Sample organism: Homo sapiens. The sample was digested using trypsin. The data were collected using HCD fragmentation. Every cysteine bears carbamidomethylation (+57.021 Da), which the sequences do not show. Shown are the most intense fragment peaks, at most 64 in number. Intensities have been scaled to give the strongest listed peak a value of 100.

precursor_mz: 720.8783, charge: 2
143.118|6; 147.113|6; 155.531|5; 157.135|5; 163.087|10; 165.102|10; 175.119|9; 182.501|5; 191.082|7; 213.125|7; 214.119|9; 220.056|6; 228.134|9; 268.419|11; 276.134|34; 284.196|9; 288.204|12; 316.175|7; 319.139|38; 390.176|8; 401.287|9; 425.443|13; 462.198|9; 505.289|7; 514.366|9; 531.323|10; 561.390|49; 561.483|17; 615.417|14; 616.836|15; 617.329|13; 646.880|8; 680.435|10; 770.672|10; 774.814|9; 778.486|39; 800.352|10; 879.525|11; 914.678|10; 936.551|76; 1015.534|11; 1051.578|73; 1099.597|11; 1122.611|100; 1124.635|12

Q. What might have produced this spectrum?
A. [+43.0058]-FQADGTYTLIIR (99%)

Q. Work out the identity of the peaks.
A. {"1122.61": "y10", "936.55": "y8", "1051.58": "y9", "778.49": "y6", "319.14": "b2", "616.84": "y11-H2O 2+", "615.42": "y5", "617.33": "y11-NH3 2+", "288.20": "y2", "879.53": "y7", "163.09": "a1", "514.37": "y4", "175.12": "y1", "401.29": "y3", "390.18": "b3", "191.08": "b1"}

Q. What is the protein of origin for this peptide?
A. 26S proteasome non-ATPase regulatory subunit 3 (PSMD3, O43242), residues 386 to 397.

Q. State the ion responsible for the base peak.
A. What appears at m/z 1122.611 is y10, namely the last 10 residues (ADGTYTLIIR), charge 1+.

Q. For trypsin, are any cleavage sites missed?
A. It has none.

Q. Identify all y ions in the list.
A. y1, y2, y3, y4, y5, y6, y7, y8, y9 and y10.